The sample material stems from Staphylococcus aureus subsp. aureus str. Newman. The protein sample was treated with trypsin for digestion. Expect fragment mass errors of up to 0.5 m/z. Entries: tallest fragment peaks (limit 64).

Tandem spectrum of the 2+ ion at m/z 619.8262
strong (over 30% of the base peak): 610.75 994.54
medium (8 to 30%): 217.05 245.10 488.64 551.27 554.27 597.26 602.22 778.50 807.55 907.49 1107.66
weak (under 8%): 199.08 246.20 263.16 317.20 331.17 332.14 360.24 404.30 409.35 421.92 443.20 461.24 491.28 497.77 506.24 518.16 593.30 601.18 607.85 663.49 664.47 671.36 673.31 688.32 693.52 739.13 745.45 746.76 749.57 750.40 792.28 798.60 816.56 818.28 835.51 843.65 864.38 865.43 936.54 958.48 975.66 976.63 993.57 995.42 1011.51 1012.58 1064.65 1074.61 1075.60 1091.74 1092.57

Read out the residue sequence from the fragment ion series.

Precursor m/z 619.8262 at 2+ works out to 1237.638 Da neutral mass.

y ladder as read from the C-terminus, with water plus a proton (19.018) as the base:
y ion 317.20: +298.18 = a gap (residues unknown)
y ion 404.30: +87.10 = S
y ion 551.27: +146.97 = F
y ion 664.47: +113.20 = L/I
y ion 778.50: +114.03 = N
y ion 907.49: +128.99 = E
y ion 994.54: +87.05 = S
y ion 1107.66: +113.12 = L/I
Subtracting the last y ion from MH+: 130.99 = M

b series, N-terminal residue first, counted from a proton (1.007):
b2 245.10: +244.09 = a gap (could be D + E, or F + P, or L/I + M, or M(+15.99) + P, in either order)
b3 332.14: +87.04 = S
b4 461.24: +129.10 = E
b6 688.32: +227.08 = a gap (could be A + R, or K/Q + V, or L/I + N, in either order)
b7 835.51: +147.19 = F
b9 993.57: +158.06 = a gap (could be A + S, or G + T, in either order)
b10 1092.57: +99.00 = V
Mass difference, last b ion to MH+ minus H2O: 128.06 = K/Q

b 993.57 plus y 317.20 differs from the neutral mass plus two protons by 71.12 = A

Assigned peptide MLSENLFSAVK, theoretical mass 1237.638 Da. The ladders do not distinguish L from I or K from Q.

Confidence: 0.99
Assignments:
- a2, 217.05
- b2, 245.10
- y3, 317.20
- b3, 332.14
- y4, 404.30
- b4-H2O, 443.20
- b4, 461.24
- y9(2+), 497.77
- y5, 551.27
- y10(2+), 554.27
- parent-H2O(2+), 610.75
- y6, 664.47
- b6-NH3, 671.36
- b6, 688.32
- y7, 778.50
- b7, 835.51
- y8, 907.49
- b9, 993.57
- y9, 994.54
- y9 iso1, 995.42
- b10-H2O, 1074.61
- b10, 1092.57
- y10, 1107.66